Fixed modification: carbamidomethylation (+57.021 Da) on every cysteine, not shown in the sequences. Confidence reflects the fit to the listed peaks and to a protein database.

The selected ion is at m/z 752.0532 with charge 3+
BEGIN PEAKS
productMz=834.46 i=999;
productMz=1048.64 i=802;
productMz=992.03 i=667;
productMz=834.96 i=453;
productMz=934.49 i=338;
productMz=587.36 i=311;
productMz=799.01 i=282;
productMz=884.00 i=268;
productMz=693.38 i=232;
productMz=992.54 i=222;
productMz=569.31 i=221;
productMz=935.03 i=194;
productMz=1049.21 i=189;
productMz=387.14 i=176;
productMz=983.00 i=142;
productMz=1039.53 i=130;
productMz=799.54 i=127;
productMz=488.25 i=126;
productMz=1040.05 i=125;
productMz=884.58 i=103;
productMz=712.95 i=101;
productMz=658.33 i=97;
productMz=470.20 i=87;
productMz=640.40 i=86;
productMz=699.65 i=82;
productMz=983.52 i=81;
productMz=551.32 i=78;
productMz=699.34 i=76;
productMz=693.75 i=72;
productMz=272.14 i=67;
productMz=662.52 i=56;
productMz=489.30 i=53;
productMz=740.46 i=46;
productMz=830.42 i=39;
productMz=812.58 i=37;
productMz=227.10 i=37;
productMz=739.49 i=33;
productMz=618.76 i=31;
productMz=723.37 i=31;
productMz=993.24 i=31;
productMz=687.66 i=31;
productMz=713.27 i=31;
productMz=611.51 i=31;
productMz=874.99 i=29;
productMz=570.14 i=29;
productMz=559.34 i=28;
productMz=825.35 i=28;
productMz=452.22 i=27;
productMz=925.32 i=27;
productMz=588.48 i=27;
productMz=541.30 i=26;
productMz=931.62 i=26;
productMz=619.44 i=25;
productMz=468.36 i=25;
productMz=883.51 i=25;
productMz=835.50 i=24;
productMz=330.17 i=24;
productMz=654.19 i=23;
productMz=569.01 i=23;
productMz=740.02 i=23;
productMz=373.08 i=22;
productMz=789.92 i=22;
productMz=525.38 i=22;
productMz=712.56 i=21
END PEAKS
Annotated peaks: 618.76 = y11++, 662.52 = y12++ +S, 712.95 = y13++ +T, 799.01 = y15++ +TA, 834.46 = y16++ +A, 934.49 = y18++ +TV, 992.03 = y19++ +D, 1048.64 = y20++ +L, 699.65 = y20+++, 272.14 = b3 +SAL, 387.14 = b4 +D, 488.25 = b5 +T, 587.36 = b6 +V, 658.33 = b7 +A, 830.42 = b9 +TA, 931.62 = b10 +T, 883.51 = b17++, 983.00 = y19-H2O++, 1039.53 = y20-H2O++, 470.20 = b5-H2O, 569.31 = b6-H2O, 640.40 = b7-H2O, 570.14 = b6-H2O iso1, 588.48 = b6 iso1
First choice: SALDTVATATSNLDKNYGITAK - 90%
Modifications: none
Chemical formula: C96H160N26O36
Precursor mass error: -4.9 ppm
Explained intensity: 62%
Bond coverage: 10 of 21
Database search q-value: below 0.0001
Protein: Uncharacterized protein (AB1Y20_020647, A0AB34JY14)
Position in protein: 121-142
Precursor neutral mass: 2253.138 Da
Residues the ladder does not order: S1-A2, T8-A9, N12-Y17, G18-K22

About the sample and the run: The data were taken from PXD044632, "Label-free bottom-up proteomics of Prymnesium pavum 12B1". Sampled organism(s): Prymnesium parvum. The sample: strain: 12B1; material: lyophilized cell pellet; extract: tryptic peptides (urea/SDS lysate). Cleaved with trypsin. Instrument: Orbitrap Fusion, CID. Fragment tolerance: 0.5 m/z.